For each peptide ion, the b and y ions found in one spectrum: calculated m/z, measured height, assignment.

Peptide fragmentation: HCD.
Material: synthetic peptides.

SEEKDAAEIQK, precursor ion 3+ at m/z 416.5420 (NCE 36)
147.113 876 y1
217.082 999 b2
259.153 294 y4^2
275.171 953 y2
295.127 109 b5^2
330.645 30 b6^2
346.124 172 b3
388.255 866 y3
451.751 55 y8^2
474.219 118 b4
517.298 572 y4
588.335 484 y5
589.246 491 b5
659.372 376 y6
660.284 441 b6
731.321 47 b7
774.399 581 y7
860.363 29 b8

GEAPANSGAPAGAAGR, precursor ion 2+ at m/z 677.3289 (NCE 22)
175.119 6 y1
187.071 29 b2
232.140 17 y2
258.108 34 b3
303.178 24 y3
355.161 12 b4
374.215 5 y4
426.198 26 b5
431.236 20 y5
502.273 4 y6
548.778 999 y13^2
584.297 270 y14^2
599.326 211 y7
627.273 40 b7
648.818 2 y15^2
670.363 28 y8
684.295 12 b8
727.385 113 y9
755.332 65 b9
814.417 88 y10
923.422 9 b11
928.460 58 y11
980.443 3 b12
999.497 21 y12
1051.480 12 b13
1096.549 50 y13
1122.517 7 b14
1167.587 3 y14
1179.539 3 b15

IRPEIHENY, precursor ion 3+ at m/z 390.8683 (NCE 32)
182.081 876 y1
270.192 196 b2
373.719 545 b6^2
438.240 291 b7^2
495.262 225 b8^2
496.288 774 b4
609.372 999 b5
675.310 15 y5
746.431 145 b6
875.473 19 b7

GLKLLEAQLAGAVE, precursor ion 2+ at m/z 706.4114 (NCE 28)
148.060 421 y1
171.113 76 b2
247.129 999 y2
299.208 50 b3
318.166 56 y3
375.187 110 y4
427.261 127 b8^2
446.225 157 y5
483.803 165 b9^2
519.321 204 b10^2
525.376 248 b5
547.832 413 b11^2
559.309 145 y6
583.351 377 b12^2
632.885 67 b13^2
654.419 232 b6
687.367 96 y7
725.456 224 b7
758.404 57 y8
853.514 328 b8
887.447 27 y9
966.598 311 b9
1037.635 339 b10
1094.657 209 b11
1165.694 990 b12
1264.762 95 b13

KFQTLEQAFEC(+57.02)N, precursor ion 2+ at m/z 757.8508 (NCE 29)
133.061 171 y1
276.171 66 b2
293.091 999 y2
404.229 191 b3
422.134 175 y3
438.235 88 b7^2
473.753 191 b8^2
505.277 91 b4
547.287 44 b9^2
569.202 147 y4
611.809 63 b10^2
618.361 277 b5
640.240 58 y5
691.824 16 b11^2
747.404 274 b6
768.298 53 y6
875.462 308 b7
897.341 34 y7
946.499 724 b8
1093.568 460 b9
1222.610 427 b10

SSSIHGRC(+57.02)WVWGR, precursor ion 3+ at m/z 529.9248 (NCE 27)
175.071 127 b2
175.119 73 y1
232.140 26 y2
262.103 74 b3
363.188 28 b7^2
418.220 134 y3
510.253 66 y7^2
512.246 96 b5
517.288 93 y4
536.243 85 b9^2
538.764 666 y8^2
585.777 91 b10^2
607.293 999 y9^2
663.835 375 y10^2
703.367 25 y5
707.352 621 y11^2
750.867 131 y12^2

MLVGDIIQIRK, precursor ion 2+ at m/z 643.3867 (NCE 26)
147.113 62 y1
245.132 738 b2
303.214 109 y2
344.200 169 b3
385.766 21 y6^2
401.222 21 b4
416.298 71 y3
471.790 143 y8^2
516.249 144 b5
521.324 999 y9^2
544.357 189 y4
570.334 21 b10^2
577.866 214 y10^2
629.333 75 b6
657.441 304 y5
742.417 16 b7
770.525 185 y6
870.475 24 b8
885.552 139 y7
942.573 798 y8
983.559 16 b9
1041.641 634 y9
1139.661 23 b10
1154.726 48 y10

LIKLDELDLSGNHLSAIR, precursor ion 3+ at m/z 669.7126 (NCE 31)
175.119 833 y1
227.175 413 b2
348.711 363 y6^2
434.243 446 y8^2
446.272 999 y4
477.759 573 y9^2
534.301 930 y10^2
559.356 531 y5
591.815 653 y11^2
599.340 224 b11^2
648.357 459 y12^2
696.415 416 y6
712.878 499 y13^2
770.392 689 y14^2
781.433 245 b14^2
810.458 188 y7
826.934 786 y15^2
867.480 618 y8
890.981 863 y16^2
947.523 578 y17^2
954.512 767 y9
1067.596 238 y10
1182.623 302 y11

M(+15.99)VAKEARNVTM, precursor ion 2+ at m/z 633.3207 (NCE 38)
150.058 134 y1
247.111 382 b2
251.106 199 y2
318.148 251 b3
350.174 15 y3
401.716 23 b7^2
458.737 95 b8^2
474.750 92 y8^2
508.271 63 b9^2
510.269 126 y9^2
558.795 34 b10^2
559.803 71 y10^2
575.286 23 b5
620.318 72 y5
691.356 475 y6
820.398 640 y7
916.467 31 b8
948.493 568 y8
1015.535 20 b9
1019.530 999 y9
1118.599 91 y10